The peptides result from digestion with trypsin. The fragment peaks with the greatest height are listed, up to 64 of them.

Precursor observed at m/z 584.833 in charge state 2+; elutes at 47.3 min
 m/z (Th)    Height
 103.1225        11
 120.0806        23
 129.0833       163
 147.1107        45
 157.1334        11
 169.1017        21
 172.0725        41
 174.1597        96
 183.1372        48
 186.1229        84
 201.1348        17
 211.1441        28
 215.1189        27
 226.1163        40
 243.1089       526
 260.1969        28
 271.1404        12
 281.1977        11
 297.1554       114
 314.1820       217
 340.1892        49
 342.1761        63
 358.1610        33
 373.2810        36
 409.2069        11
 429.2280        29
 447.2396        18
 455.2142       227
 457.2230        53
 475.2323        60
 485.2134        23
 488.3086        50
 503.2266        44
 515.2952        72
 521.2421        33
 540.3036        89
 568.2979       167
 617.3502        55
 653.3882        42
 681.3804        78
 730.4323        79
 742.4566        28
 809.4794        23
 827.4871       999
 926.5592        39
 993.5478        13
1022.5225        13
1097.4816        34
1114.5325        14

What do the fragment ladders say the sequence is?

Given a precursor m/z of 584.833 and a charge of 2+, the neutral mass equals 1167.651 Da.

y series | from C-terminus | start H2O + H+ (19.018):
y1 147.1107: +128.0929 = K
y2 260.1969: +113.0862 = L/I
y3 373.2810: +113.0841 = L/I
y4 488.3086: +115.0276 = D
y5 617.3502: +129.0416 = E
y6 730.4323: +113.0821 = L/I
y7 827.4871: +97.0548 = P
y8 926.5592: +99.0721 = V
Between the last y ion and the whole peptide (MH+): 242.10 = a gap (could be N + Q, in either order)

The b ions, taken from the N-terminus, build up from a proton (1.007):
b? 243.1089: +242.1016 = a gap (could be N + Q, in either order)
b? 342.1761: +99.0672 = V

Result: {242.1016}VPLEDLLK, incomplete where a mass is shown. Any L could be I.

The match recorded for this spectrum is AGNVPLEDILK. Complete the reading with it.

The gap of 242.1016 is AGN, calculated 242.102.
Its calculated mass is 1167.650 Da, and the precursor gives 1167.651.

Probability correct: 99%
What each peak is: 147.1107 [y1], 172.0725 [GN internal], 211.1441 [PL internal], 243.1089 [b3], 260.1969 [y2], 271.1404 [GNV internal], 314.1820 [a4], 340.1892 [PLE internal], 342.1761 [b4], 358.1610 [LED internal], 373.2810 [y3], 455.2142 [PLED internal], 488.3086 [y4], 540.3036 [y10-18(2+)], 568.2979 [PLEDI internal], 617.3502 [y5], 681.3804 [PLEDIL internal], 730.4323 [y6], 809.4794 [y7-18], 827.4871 [y7], 926.5592 [y8]